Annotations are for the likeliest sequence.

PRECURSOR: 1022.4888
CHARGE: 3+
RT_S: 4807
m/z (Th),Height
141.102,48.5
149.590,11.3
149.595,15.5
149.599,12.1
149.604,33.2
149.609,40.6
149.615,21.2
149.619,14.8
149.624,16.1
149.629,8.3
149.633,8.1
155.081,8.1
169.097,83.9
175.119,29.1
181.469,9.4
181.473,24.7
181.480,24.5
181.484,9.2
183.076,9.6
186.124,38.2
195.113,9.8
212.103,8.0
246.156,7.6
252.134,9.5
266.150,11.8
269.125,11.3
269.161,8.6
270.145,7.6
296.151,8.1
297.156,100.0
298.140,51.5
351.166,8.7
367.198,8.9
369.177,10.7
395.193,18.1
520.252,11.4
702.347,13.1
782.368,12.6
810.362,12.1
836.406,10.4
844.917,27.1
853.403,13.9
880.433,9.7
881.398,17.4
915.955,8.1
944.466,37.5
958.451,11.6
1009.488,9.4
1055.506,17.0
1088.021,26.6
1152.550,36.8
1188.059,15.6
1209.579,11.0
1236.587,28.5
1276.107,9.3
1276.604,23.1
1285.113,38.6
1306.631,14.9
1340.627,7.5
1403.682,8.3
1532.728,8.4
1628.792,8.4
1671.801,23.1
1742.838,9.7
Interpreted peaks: 175.119 y1 | 844.917 y17^2+ | 880.433 y18^2+ | 915.955 y19^2+ | 944.466 y20^2+ | 1088.021 y23^2+ | 1152.550 y24^2+ | 1188.059 y25^2+ | 1236.587 y26^2+ | 1285.113 y27^2+ | 298.140 b3 | 369.177 b4 | 958.451 y8-17 | 1055.506 y9-17 | 1209.579 y11-17 | 1306.631 y12-17 | 1403.682 y13-17 | 702.347 y13-17^2+ | 1671.801 y17-17 | 836.406 y17-17^2+ | 1742.838 y18-17 | 1276.107 y27-18^2+ | 1276.604 y27-17^2+ | 1340.627 y28-17^2+ | 183.076 b2-18 | 351.166 b4-18 | 270.145 a3 | 141.102 int. AP-28 | 155.081 int. PG | 169.097 int. AP | 195.113 int. PP | 212.103 int. PN | 252.134 int. GPP | 266.150 int. PPA | 269.125 int. PGGG | 297.156 int. PAQ | 395.193 int. PPAE
Likeliest peptide: [Acetyl]-SAPAQPPAEGTEGAAPGGGPPGPPPNMTSNRR - 90%
Calculated mass: 3064.4421 Da
Error: +0.8 ppm
Explained intensity: 66%
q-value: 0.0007
Protein's organism: Mus musculus
Order taken from the database: S1-P3, G10-E12, P16-R31

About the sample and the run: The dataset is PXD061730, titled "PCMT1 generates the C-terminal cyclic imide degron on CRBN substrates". Species in the dataset: Homo sapiens and Mus musculus. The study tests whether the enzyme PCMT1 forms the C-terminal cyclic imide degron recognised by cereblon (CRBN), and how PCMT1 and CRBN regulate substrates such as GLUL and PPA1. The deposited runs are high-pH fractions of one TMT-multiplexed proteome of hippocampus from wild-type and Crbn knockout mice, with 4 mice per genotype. The sample: run type: fraction series; material: hippocampus; tmt channels: wild type and Crbn knockout mice (4 each); fraction: 7. The sample was digested using trypsin. Instrument = Orbitrap Eclipse; fragmentation = HCD.